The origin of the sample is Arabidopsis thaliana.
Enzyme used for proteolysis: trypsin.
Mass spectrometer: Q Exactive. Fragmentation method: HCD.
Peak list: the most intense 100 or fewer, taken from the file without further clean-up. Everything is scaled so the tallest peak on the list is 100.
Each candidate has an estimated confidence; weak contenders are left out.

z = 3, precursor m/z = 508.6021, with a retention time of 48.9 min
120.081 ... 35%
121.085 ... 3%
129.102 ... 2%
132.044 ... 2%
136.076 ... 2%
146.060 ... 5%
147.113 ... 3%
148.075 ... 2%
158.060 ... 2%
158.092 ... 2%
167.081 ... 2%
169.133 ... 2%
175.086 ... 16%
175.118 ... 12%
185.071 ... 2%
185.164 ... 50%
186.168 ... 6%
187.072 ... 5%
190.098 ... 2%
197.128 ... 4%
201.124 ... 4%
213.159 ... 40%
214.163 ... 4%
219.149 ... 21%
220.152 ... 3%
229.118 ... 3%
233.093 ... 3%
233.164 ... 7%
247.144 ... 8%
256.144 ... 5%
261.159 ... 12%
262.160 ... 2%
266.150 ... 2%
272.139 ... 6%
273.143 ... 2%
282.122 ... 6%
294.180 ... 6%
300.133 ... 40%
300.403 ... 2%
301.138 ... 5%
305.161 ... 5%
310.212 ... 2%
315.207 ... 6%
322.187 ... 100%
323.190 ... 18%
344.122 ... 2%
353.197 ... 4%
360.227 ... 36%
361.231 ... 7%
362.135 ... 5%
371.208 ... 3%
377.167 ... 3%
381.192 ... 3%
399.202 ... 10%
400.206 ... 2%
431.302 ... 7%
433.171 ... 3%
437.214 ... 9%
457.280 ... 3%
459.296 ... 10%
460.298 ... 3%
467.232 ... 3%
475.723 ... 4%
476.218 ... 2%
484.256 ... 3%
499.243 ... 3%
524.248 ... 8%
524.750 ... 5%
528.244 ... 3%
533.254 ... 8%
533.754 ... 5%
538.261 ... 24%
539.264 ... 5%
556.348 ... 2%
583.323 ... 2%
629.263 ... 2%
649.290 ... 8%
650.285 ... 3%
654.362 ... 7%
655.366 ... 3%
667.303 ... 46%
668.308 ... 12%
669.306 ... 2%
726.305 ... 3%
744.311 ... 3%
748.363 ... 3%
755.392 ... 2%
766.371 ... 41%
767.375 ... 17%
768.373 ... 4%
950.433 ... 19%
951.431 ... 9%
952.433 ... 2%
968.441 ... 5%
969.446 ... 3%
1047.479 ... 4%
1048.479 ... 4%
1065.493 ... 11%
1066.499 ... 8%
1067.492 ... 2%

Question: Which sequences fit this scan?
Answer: VLFVPW(ox)VETDFR, fairly confident

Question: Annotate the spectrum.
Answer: immonium F at 120.081; immonium F iso1 at 121.085; y1-17 at 158.092; internal-VP-28 at 169.133; y1 at 175.118; a2 at 185.164; a2 iso1 at 186.168; internal-VP at 197.128; internal-VE-28 at 201.124; b2 at 213.159; b2 iso1 at 214.163; internal-FV-28 at 219.149; internal-FV-28 iso1 at 220.152; internal-VE at 229.118; internal-LF-28 at 233.164; internal-FV at 247.144; internal-LF at 261.159; internal-LF iso1 at 262.160; internal-PW(ox)-28 at 272.139; internal-PW(ox)-28 iso1 at 273.143; internal-PW(ox) at 300.133; internal-PW(ox) iso1 at 301.138; y2-17 at 305.161; y2 at 322.187; y2 iso1 at 323.190; b3 at 360.227; b3 iso1 at 361.231; internal-VPW(ox) at 399.202; internal-VPW(ox) iso1 at 400.206; a4 at 431.302; y3 at 437.214; internal-LFVP at 457.280; b4 at 459.296; b4 iso1 at 460.298; y7-18^2 at 475.723; y7-17^2 at 476.218; y8-18^2 at 524.248; y8-18^2 iso1 at 524.750; internal-PW(ox)VE at 528.244; y8^2 at 533.254; y8^2 iso1 at 533.754; y4 at 538.261; y4 iso1 at 539.264; b5 at 556.348; y5-18 at 649.290; y5 at 667.303; y5 iso1 at 668.308; y5 iso2 at 669.306; y6-18 at 748.363; y6 at 766.371; y6 iso1 at 767.375; y6 iso2 at 768.373; y7-18 at 950.433; y7-18 iso1 at 951.431; y7-18 iso2 at 952.433; y7 at 968.441; y7 iso1 at 969.446; y8-18 at 1047.479; y8-18 iso1 at 1048.479; y8 at 1065.493; y8 iso1 at 1066.499

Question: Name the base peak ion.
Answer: m/z 322.187 is identified as y2, representing the last 2 residues (FR), charge 1+.

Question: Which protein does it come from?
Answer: Cytochrome b6-f complex iron-sulfur subunit, chloroplastic (petC, Q9ZR03), residues 210 to 221; it is shared, with other genes numbering 1.

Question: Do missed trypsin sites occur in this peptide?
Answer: Missed cleavages: none.

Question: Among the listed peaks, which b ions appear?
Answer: b2, b3, b4 and b5.